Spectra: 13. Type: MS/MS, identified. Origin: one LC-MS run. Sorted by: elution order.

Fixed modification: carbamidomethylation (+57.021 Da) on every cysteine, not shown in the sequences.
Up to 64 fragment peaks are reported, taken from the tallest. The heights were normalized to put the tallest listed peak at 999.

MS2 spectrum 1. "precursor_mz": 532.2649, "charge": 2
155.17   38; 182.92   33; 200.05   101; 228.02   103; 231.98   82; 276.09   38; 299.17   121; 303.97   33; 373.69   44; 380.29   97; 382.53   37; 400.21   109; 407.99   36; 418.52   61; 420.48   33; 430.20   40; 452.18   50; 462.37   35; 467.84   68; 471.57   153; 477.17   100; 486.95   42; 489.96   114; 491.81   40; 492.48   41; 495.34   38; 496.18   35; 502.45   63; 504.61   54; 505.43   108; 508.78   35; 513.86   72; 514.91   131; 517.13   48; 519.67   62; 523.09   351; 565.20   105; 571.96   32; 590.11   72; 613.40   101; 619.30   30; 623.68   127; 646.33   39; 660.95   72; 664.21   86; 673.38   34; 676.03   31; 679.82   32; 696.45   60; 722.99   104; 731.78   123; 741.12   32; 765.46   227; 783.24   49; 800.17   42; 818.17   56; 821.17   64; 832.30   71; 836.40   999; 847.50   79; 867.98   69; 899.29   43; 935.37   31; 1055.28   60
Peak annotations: y2 231.98 | y5 565.20 | y6 664.21 | y7 765.46 | y8 836.40 | b2 228.02 | b3 299.17 | b4 400.21 | b8 832.30 | a2 200.05 | parent-H2O++ 523.09
Sequence: NIATVM[Oxidation]GEGR
Probability correct: 99%
Alternatives: none found
Modified residues: oxidation on M6
Protein: Ribosomal RNA small subunit methyltransferase I (rsmI, A0A2T5IFR0)
Observed mass: 1062.515 Da

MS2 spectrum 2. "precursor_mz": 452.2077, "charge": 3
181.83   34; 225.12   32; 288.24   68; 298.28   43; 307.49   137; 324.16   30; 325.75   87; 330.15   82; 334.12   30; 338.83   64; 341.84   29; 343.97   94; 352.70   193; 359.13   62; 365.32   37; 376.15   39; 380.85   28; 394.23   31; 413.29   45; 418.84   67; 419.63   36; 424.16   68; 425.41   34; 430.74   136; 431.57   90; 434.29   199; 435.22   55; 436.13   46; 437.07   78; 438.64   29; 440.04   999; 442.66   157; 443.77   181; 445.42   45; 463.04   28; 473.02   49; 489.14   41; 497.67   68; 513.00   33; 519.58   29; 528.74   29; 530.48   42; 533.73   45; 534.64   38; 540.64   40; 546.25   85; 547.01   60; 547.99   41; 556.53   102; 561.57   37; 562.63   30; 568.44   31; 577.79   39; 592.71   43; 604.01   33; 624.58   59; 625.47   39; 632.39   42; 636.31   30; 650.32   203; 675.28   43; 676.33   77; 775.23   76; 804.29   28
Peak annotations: y5 650.32 | y5++ 325.75 | y9++ 556.53 | b3 330.15
Sequence: ELSNCTPSQYR
Probability correct: 90%
Alternatives: none found
Modified residues: only the fixed ones
Protein: Helix-turn-helix protein (C8U37_104135, A0A2T5INV2)
Observed mass: 1353.601 Da

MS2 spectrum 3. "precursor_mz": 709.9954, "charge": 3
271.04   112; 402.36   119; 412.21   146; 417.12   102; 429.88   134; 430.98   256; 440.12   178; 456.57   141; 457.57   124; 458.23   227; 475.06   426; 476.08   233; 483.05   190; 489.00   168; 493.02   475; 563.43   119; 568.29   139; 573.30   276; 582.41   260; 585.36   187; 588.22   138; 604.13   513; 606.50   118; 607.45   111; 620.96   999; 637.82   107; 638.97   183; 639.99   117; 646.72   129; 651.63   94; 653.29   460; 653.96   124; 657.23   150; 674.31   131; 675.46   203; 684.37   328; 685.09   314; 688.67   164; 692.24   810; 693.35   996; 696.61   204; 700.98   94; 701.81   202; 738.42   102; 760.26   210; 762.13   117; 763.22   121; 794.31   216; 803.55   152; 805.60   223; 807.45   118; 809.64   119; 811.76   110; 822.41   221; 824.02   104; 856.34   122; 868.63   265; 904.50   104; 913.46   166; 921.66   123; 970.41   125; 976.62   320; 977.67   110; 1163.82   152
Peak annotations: y3 417.12 | y7 822.41 | y13++ 738.42 | y13+++ 493.02 | b6 653.29 | b11++ 604.13 | b12++ 653.96 | b16++ 856.34 | b17++ 913.46 | b17-H2O++ or y8-NH3 904.50
Sequence: VAM[Oxidation]YGDRPVAMVGCSTNQR
Probability correct: 95%
Alternatives: VAMYGDRPVAM[Oxidation]VGCSTNQR 5%
The peaks do not settle the modification site.
Modified residues: oxidation on M3
Protein: Acetyltransferase (GNAT) family protein (C8U37_10623, A0A2T5IM43)
Observed mass: 2126.964 Da

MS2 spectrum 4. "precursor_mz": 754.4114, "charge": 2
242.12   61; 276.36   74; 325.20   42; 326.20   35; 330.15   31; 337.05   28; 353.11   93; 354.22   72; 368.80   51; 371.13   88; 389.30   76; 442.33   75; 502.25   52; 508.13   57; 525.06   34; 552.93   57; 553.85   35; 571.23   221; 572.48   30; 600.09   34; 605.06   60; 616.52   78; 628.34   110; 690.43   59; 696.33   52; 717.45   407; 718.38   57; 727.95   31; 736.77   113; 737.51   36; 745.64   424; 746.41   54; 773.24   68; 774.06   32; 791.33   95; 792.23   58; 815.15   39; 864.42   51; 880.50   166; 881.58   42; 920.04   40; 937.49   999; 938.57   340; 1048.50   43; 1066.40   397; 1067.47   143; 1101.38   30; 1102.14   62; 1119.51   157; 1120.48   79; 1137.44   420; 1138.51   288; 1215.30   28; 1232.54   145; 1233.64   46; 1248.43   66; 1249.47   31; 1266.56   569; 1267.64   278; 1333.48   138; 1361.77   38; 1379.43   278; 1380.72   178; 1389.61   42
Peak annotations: y3 389.30 | y4 502.25 | y6 717.45 | y7 880.50 | y8 937.49 | y9 1066.40 | y10 1137.44 | y11 1266.56 | y12 1379.43 | y12++ 690.43 | b2 242.12 | b3 371.13 | b4 442.33 | b5 571.23 | b6 628.34 | b7 791.33 | b10 1119.51 | b11 1232.54 | b12 1333.48 | y9-H2O 1048.50 | y11-H2O 1248.43 | y12-H2O 1361.77 | b3-H2O 353.11 | b7-H2O 773.24 | b10-H2O 1101.38 | a8 864.42 | parent-H2O++ 745.64 | y6 iso1 718.38 | b7-H2O iso1 774.06 | b7 iso1 792.23 | y7 iso1 881.58 | y8 iso1 938.57 | y9 iso1 1067.47 | y10 iso1 1138.51 | b11 iso1 1233.64 | y11 iso1 1267.64
Sequence: KLEAEGYTNIITR
Probability correct: 99%
Alternatives: none found
Modified residues: none
Protein: GDP-L-fucose synthase (fcl, A0A2T5IQ35)
Observed mass: 1506.808 Da

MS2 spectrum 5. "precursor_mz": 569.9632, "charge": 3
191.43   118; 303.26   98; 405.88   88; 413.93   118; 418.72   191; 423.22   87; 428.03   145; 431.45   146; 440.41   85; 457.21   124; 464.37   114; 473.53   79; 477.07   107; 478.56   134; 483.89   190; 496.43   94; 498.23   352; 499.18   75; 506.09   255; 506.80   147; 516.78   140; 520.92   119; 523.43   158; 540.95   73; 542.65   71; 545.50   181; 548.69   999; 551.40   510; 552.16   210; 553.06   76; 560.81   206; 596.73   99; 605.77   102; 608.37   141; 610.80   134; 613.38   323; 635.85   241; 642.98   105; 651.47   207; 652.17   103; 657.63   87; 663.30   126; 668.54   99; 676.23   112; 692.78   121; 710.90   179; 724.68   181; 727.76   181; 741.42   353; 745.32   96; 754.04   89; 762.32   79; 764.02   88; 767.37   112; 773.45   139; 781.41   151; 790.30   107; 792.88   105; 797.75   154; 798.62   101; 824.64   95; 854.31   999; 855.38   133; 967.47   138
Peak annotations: y5 668.54 | y6 767.37 | y8 967.47 | y9++ 548.69 | y10++ 605.77 | y11++ 663.30 | b4 498.23 | b5 613.38 | b6 741.42 | b9++ 520.92 | b11++ 651.47 | b13++ 781.41 | y7++ or b7++ 428.03 | y7 or b7 854.31 | b4 iso1 499.18
Sequence: RPEDDKISVM[Oxidation]NFIK
Probability correct: 99%
Alternatives: none found
Modified residues: oxidation on M10
Protein: Iron-regulated ABC transporter ATPase subunit SufC (C8U37_1126, A0A2T5IIU6)
Observed mass: 1706.868 Da

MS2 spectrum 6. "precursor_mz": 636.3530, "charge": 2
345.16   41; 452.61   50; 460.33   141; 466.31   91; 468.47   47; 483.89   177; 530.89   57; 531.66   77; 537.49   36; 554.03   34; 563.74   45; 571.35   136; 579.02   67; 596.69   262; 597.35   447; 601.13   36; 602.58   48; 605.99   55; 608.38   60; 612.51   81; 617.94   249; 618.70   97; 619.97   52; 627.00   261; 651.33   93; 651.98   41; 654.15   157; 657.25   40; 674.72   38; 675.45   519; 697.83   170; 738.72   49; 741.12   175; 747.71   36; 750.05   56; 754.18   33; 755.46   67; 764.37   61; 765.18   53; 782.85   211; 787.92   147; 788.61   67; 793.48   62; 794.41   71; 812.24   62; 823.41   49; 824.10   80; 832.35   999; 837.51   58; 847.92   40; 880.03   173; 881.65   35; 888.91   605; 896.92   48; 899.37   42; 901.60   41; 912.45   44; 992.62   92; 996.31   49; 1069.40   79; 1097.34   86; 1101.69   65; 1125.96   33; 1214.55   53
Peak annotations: y3 345.16 | y4 460.33 | y6 617.94 | y7 675.45 | b6 597.35 | b7 654.15 | b8 741.12 | b9 812.24 | b12 1097.34 | y7-H2O 657.25 | b5-H2O 466.31 | b9-H2O 794.41 | a10 899.37 | parent-H2O++ 627.00
Sequence: AVEALLGSADGLR
Probability correct: 99%
Alternatives: none found
Modified residues: none
Protein: Phosphoribosylformylglycinamidine synthase subunit PurQ (purQ, A0A2T5IIG9)
Observed mass: 1270.691 Da

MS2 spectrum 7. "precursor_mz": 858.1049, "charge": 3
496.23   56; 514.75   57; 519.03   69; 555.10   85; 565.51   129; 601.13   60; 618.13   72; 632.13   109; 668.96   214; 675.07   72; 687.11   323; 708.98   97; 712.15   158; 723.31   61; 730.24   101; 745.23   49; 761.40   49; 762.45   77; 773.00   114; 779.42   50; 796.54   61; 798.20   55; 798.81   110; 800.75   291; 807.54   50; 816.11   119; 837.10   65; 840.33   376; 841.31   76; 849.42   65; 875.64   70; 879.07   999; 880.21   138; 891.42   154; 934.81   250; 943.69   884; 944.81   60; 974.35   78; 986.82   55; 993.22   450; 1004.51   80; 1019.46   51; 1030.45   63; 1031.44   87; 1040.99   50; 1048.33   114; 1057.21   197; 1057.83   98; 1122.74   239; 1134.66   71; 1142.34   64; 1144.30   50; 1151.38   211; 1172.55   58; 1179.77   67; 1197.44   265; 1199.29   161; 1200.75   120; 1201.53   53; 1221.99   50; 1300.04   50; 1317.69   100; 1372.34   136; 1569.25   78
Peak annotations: y12 1372.34 | y16++ 879.07 | y17++ 943.69 | y18++ 993.22 | y20++ 1122.74 | y21++ 1151.38 | y22++ 1200.75 | y22+++ 800.75 | b7 687.11 | b8 816.11 | b20++ 1040.99 | b23++ 1199.29 | b8-H2O 798.20 | y17-NH3++ or y17-H2O++ 934.81 | y19-NH3++ or y19-H2O++ 1048.33 | y19++ or a11 1057.21
Sequence: ATVGMQVEPGDDVRVNGNQIFVAR
Probability correct: 90%
Alternatives: none found
Modified residues: none
Protein: Pseudouridine synthase (C8U37_11830, A0A2T5IEI8)
Observed mass: 2571.293 Da

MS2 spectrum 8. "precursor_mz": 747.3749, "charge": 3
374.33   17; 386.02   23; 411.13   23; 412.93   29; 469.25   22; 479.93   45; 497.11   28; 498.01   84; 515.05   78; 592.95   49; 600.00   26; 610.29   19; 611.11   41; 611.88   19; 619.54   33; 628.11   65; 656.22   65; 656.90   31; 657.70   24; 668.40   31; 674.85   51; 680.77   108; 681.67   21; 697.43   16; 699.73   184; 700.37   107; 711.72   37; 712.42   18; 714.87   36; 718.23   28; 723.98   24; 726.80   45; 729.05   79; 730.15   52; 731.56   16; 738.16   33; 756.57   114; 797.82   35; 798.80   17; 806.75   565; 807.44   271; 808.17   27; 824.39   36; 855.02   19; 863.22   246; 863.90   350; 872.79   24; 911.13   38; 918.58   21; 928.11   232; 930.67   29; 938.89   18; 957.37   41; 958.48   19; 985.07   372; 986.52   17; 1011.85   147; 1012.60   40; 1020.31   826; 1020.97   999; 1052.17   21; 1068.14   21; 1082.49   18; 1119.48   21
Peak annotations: y6 668.40 | y12++ 656.22 | y14++ 756.57 | y15++ 806.75 | y16++ 863.90 | y17++ 928.11 | y18++ 985.07 | y19++ 1020.97 | y19+++ 680.77 | b4 386.02 | b5 515.05 | b6 628.11 | b5-H2O 497.11 | b5-NH3 498.01 | b6-NH3 611.11 | y13++ or b13-H2O++ 699.73 | y19-NH3++ or y19-H2O++ 1011.85
Sequence: SIANEITLSNEEDGVAHAIEK
Probability correct: 99%
Alternatives: none found
Modified residues: none
Protein: Cof subfamily protein (Haloacid dehalogenase superfamily)/HAD superfamily hydrolase (TIGR01484 family) (C8U37_102174, A0A2T5IQH3)
Observed mass: 2239.103 Da

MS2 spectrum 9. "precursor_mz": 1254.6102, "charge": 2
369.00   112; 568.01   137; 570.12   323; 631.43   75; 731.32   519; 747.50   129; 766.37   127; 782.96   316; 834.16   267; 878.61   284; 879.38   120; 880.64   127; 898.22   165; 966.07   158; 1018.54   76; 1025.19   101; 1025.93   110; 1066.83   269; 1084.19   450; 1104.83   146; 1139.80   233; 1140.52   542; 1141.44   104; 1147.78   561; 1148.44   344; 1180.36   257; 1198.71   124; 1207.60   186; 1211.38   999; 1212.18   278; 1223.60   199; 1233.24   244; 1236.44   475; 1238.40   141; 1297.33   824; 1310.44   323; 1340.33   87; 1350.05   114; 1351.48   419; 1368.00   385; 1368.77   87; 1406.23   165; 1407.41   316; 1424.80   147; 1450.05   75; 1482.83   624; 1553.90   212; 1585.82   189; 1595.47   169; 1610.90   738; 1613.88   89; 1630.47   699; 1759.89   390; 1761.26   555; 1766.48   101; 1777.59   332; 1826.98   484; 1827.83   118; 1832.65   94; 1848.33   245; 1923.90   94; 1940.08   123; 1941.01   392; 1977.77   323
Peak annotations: y7 731.32 | y9 1025.19 | y10 1140.52 | y11 1211.38 | y12 1310.44 | y15 1610.90 | y17 1826.98 | y18 1941.01 | y21++ 1147.78 | b5 568.01 | b8 898.22 | b12 1297.33 | b15 1630.47 | b16 1777.59 | b18 1977.77 | y19-H2O++ 1018.54 | b7-NH3 766.37 | b11-H2O 1180.36 | b13-NH3 1351.48 | b10 or y20++ 1084.19 | y10 iso1 1141.44 | y11 iso1 1212.18 | y17 iso1 1827.83
Sequence: NVQLLNTDGENVADFFAEGEVAR
Probability correct: 99%
Alternatives: none found
Modified residues: none
Protein: tRNA (guanine-N(7)-)-methyltransferase (trmB, A0A2T5IQW2)
Observed mass: 2507.206 Da

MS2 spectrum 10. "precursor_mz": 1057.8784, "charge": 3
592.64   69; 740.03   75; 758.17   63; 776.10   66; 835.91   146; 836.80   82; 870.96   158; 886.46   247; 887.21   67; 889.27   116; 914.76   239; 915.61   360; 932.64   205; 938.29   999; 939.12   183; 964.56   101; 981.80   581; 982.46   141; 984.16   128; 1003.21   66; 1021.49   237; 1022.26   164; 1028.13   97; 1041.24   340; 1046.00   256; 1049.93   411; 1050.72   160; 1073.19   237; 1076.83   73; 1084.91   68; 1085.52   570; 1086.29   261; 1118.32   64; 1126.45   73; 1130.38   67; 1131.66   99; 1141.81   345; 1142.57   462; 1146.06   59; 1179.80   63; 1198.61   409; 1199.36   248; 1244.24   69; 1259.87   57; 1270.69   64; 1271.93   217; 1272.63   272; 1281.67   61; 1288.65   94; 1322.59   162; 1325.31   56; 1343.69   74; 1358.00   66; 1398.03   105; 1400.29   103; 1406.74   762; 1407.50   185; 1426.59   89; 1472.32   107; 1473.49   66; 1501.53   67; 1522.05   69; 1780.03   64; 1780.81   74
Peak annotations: y16++ 835.91 | y17++ 886.46 | y18++ 914.76 | y19++ 964.56 | y20++ 1021.49 | y21++ 1049.93 | y22++ 1085.52 | y23++ 1142.57 | y24++ 1198.61 | y25++ 1272.63 | y26++ 1322.59 | y28++ 1406.74 | y28+++ 938.29 | y29++ 1472.32 | y29+++ 981.80 | y30++ 1522.05 | b8 889.27 | b13 1343.69 | y21-H2O++ 1041.24 | b26-H2O++ 1325.31
Sequence: EVMPATFLIAGNVGTPEAVRELENAGADATK
Probability correct: 99%
Alternatives: none found
Modified residues: none
Protein: GMP reductase (guaC, A0A2T5IK28)
Observed mass: 3170.613 Da

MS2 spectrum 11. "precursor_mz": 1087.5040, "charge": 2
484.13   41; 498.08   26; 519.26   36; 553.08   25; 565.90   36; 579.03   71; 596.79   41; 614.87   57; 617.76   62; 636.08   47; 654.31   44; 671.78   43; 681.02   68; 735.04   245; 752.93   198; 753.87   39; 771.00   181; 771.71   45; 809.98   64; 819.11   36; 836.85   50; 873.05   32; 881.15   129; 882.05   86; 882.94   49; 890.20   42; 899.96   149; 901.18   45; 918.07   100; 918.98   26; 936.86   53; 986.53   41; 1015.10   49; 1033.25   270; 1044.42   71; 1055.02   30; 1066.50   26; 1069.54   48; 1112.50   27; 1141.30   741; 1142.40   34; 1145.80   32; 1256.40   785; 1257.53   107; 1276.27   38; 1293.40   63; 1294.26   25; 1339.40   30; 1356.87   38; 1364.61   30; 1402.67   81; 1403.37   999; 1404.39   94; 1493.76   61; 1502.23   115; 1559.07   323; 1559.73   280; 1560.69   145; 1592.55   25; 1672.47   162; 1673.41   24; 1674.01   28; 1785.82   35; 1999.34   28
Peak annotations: y4 565.90 | y5 681.02 | y6 809.98 | y7 881.15 | y8 1044.42 | y9 1141.30 | y10 1256.40 | y11 1403.37 | y12 1502.23 | y13 1559.73 | y14 1672.47 | y14++ 836.85 | y16++ 936.86 | y17++ 986.53 | b9 918.07 | b10 1033.25 | b12 1293.40 | b13 1364.61 | b5-H2O 484.13 | b7-H2O 654.31 | b11-H2O 1112.50 | b8 or y13-H2O++ 771.00 | y7 iso1 882.05 | b9 iso1 918.98 | y9 iso1 1142.40 | y10 iso1 1257.53 | b12 iso1 1294.26 | y11 iso1 1404.39 | y13 iso1 1560.69 | y14 iso1 1673.41
Sequence: TTVSLLGVFDPYAEDM[Oxidation]DER
Probability correct: 99%
Alternatives: none found
Modified residues: oxidation on M16
Protein: Citrate synthase (C8U37_101224, A0A2T5IRC6)
Observed mass: 2172.993 Da

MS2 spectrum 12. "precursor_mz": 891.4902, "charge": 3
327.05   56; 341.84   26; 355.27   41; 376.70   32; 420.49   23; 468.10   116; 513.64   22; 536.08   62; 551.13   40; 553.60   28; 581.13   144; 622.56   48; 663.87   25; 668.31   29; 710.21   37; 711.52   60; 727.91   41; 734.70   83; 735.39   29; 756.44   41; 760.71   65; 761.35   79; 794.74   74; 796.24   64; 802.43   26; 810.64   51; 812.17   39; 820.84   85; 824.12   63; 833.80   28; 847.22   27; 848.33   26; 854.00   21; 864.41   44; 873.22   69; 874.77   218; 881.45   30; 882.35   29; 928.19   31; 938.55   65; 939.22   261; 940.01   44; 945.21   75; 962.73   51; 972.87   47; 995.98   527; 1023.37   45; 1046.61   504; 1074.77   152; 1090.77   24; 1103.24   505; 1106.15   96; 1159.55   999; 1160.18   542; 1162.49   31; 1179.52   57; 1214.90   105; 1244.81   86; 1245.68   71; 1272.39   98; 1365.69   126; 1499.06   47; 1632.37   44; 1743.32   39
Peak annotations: y8 847.22 | y17++ 939.22 | y18++ 995.98 | y19++ 1046.61 | y20++ 1103.24 | y21++ 1159.55 | y23++ 1244.81 | b5 468.10 | b6 581.13 | b8 796.24 | a4 327.05
Sequence: AIGIIITNPEFEDVLSLEGVADTKK
Probability correct: 90%
Alternatives: none found
Modified residues: none
Protein: Lactaldehyde reductase (C8U37_110110, A0A2T5IK45)
Observed mass: 2671.449 Da

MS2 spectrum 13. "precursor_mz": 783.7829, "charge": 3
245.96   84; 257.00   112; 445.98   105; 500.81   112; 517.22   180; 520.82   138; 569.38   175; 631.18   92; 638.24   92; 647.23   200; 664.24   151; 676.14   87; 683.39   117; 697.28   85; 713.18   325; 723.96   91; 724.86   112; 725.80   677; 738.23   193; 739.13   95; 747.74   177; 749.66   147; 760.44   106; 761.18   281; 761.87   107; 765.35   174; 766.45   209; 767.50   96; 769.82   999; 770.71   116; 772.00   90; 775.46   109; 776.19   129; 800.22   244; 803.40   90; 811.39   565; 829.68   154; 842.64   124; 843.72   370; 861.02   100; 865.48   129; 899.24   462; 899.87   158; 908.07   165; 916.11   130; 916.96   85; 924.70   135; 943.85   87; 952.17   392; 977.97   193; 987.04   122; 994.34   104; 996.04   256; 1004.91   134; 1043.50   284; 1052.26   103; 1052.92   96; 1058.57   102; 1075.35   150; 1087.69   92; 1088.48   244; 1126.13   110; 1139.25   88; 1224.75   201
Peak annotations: y2 245.96 | y4 445.98 | y5 517.22 | y6 664.24 | y7 811.39 | y13++ 725.80 | y14++ 775.46 | b8 800.22 | b9 899.24 | b14++ 713.18 | b15++ 769.82 | b16++ 843.72 | b18++ 952.17 | b19++ 996.04 | b21++ 1088.48 | b17-H2O++ 908.07 | y6-NH3 or b13-H2O++ 647.23
Sequence: KTTTVGVIVPDVTNLFFASLAR
Probability correct: 99%
Alternatives: none found
Modified residues: none
Protein: Catabolite control protein A (C8U37_109115, A0A2T5IKK2)
Observed mass: 2348.327 Da

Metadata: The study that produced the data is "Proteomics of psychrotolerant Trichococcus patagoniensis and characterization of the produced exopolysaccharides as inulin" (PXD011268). The sample comes from Trichococcus patagoniensis. Conditions of this sample: strain: DSM 18806T; material: cells; treatment: growth at 30 °C; extract: French press lysate, in-gel tryptic digest; fraction: gel slice c. The proteins underwent trypsin digestion. For these measurements the instrument was LTQ Orbitrap and fragmentation was done by CID. MS2 resolution: low (0.5 m/z tolerance).